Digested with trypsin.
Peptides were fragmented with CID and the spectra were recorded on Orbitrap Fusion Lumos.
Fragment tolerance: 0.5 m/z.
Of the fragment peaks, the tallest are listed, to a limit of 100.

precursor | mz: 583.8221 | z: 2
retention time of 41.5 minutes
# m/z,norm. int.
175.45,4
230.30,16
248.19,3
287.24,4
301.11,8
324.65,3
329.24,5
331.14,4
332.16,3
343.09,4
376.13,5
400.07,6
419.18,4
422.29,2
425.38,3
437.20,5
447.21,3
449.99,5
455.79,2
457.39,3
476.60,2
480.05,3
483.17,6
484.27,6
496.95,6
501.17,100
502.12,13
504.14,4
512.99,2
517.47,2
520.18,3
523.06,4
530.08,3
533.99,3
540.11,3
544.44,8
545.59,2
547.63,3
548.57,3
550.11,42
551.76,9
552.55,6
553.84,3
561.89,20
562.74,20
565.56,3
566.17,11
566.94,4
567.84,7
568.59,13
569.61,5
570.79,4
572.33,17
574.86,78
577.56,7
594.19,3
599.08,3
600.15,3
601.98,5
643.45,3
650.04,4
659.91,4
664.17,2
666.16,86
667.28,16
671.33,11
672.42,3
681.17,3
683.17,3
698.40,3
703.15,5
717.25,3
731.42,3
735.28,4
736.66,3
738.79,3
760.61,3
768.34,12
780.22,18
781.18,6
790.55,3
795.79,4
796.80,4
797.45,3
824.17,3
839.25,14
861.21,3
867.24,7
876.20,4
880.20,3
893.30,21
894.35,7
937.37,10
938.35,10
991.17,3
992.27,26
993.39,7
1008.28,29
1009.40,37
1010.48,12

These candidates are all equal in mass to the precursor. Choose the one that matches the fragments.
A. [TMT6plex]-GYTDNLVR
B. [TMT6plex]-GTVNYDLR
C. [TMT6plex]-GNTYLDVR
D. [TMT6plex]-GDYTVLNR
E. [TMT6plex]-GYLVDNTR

A
Match counts for b and y ions: 11 for A, 5 for B, 6 for C, 8 for D and 6 for E.

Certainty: 0.98
Annotated peaks: y4 501.17 | y6 717.25 | b4 666.16 | b5 780.22 | b6 893.30 | b7 992.27 | p-H2O++ 574.86 | y4 iso1 502.12 | b4 iso1 667.28 | b5 iso1 781.18 | b6 iso1 894.35 | b7 iso1 993.39